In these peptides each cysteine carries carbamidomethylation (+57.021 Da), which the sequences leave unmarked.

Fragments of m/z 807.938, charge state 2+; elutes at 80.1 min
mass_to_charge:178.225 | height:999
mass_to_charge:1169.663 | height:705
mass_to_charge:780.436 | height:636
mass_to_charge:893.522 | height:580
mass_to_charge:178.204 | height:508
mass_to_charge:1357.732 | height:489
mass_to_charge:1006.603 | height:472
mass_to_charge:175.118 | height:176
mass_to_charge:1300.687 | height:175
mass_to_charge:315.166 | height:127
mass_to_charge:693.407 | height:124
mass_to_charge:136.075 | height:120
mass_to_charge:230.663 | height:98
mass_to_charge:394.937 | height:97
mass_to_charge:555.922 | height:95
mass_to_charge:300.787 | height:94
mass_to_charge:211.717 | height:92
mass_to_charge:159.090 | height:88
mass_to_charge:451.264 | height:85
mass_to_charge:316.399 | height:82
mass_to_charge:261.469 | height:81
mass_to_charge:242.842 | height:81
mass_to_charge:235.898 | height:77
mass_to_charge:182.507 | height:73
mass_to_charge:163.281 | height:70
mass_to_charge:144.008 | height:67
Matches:
* ASVGMYLISK(+114.04)YIR, probability 99%
Chemical formula: C73H119N19O20S | Matched intensity: 59% | Backbone bonds with an ion: 9 of 12 | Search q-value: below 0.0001 | Protein's organism: Homo sapiens | Precursor neutral mass: 1613.861 Da
Marked peaks:
136.075  Y immonium
175.118  y1
315.166  b4
451.264  y3
693.407  y4
780.436  y5
893.522  y6
1006.603  y7
1169.663  y8
1300.687  y9
1357.732  y10

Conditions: The sample was sourced from Homo sapiens. The sample: strain: HEK293T; material: cells; genotype: mysterin RING finger mutant (H4014N) overexpression; extract: K-ε-GG ubiquitin remnant peptide enrichment. The proteins were cleaved with trypsin. Mass spectrometer Orbitrap Fusion Lumos, fragmentation HCD.